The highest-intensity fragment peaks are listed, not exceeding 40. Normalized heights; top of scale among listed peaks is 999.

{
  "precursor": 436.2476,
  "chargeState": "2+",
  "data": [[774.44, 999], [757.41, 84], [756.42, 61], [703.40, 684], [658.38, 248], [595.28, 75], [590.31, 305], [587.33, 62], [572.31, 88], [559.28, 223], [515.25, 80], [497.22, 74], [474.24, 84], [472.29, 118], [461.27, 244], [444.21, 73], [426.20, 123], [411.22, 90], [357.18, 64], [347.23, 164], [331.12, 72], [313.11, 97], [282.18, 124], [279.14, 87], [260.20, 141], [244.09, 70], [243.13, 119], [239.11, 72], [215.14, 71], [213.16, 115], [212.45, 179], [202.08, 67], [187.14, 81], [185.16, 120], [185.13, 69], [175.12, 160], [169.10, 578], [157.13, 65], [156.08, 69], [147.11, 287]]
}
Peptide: PALENSLK
Probability correct: 0.99
Competing matches: -
PTMs: none
Calculated mass: 870.4811 Da
Precursor mass error: -0.5 ppm
Explained intensity: 71%
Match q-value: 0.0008
Protein match: Aldo-keto reductase family 1 member C3 (AKR1C3, P42330)
Position in protein: 97-104
Taxon: Homo sapiens
Neutral mass: 870.481 Da
Identified fragments: {"147.11": "y1", "157.13": "internal-AL-CO", "169.10": "b2", "185.13": "internal-AL", "202.08": "internal-NS", "215.14": "internal-LE-CO", "243.13": "internal-LE", "244.09": "internal-EN", "260.20": "y2", "282.18": "b3", "313.11": "internal-ENS-H2O", "331.12": "internal-ENS", "347.23": "y3", "357.18": "internal-LEN", "411.22": "b4", "444.21": "internal-LENS", "461.27": "y4", "572.31": "y5-H2O", "590.31": "y5", "595.28": "b6-NH3", "703.40": "y6", "756.42": "y7-H2O", "757.41": "y7-NH3", "774.44": "y7"}

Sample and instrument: The sample originates from Homo sapiens. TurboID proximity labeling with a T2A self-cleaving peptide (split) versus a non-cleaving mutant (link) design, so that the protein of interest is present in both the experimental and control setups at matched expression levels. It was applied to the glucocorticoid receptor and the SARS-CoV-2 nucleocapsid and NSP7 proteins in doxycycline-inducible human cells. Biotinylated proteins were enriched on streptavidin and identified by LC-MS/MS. Experimental condition: material: cells; extract: streptavidin pull-down of biotinylated proteins. Proteins were subjected to digestion with trypsin. Recorded on Q Exactive HF. Processing: isotope clusters collapsed and converted to charge 1; other peaks left as measured.